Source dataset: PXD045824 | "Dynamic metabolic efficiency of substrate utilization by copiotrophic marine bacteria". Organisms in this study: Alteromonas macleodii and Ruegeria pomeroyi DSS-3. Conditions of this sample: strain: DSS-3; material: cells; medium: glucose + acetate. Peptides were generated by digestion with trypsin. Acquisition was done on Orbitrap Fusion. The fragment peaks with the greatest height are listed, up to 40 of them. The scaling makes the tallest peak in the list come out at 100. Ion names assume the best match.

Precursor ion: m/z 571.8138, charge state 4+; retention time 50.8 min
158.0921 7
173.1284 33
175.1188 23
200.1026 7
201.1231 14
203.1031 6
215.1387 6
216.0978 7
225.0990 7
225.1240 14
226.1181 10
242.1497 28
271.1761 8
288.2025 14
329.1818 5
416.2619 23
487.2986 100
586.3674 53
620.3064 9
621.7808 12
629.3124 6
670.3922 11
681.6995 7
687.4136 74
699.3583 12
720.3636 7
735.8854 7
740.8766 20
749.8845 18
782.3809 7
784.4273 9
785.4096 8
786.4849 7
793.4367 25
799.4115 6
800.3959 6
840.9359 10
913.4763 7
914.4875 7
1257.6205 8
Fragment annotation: 175.1188 y1 +R | 288.2025 y2 +I | 416.2619 y3 +Q | 487.2986 y4 +A | 586.3674 y5 +V | 687.4136 y6 +T | 786.4849 y7 +V | 793.4367 y15^2 | 681.6995 y20^3 | 242.1497 b2 +IQ | 329.1818 b3 +S | 699.3583 b14^2 | 749.8845 b15^2 +T | 799.4115 b16^2 +V | 158.0921 y1-NH3 | 271.1761 y2-NH3 | 670.3922 y6-NH3 | 784.4273 y15-H2O^2 | 225.1240 b2-NH3 | 740.8766 b15-H2O^2 | 840.9359 b17-H2O^2 | 173.1284 int TV-CO | 200.1026 int AQ | 201.1231 int TV | 216.0978 int QS
Putative peptide: IQSGANKPSRETAGTVTVAQIR
Assignment confidence: 0.99
Theoretical neutral mass: 2283.2295 Da
Precursor mass error: -1.5 ppm
Bonds covered: 11 of 21
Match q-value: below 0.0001
Source protein: Large ribosomal subunit protein uL11 (rplK, Q5LMP9)
Protein positions: 86-107
Protein's organism: Ruegeria pomeroyi
Residues whose order the peaks leave open: I1-Q2, G4-K7, P8-G14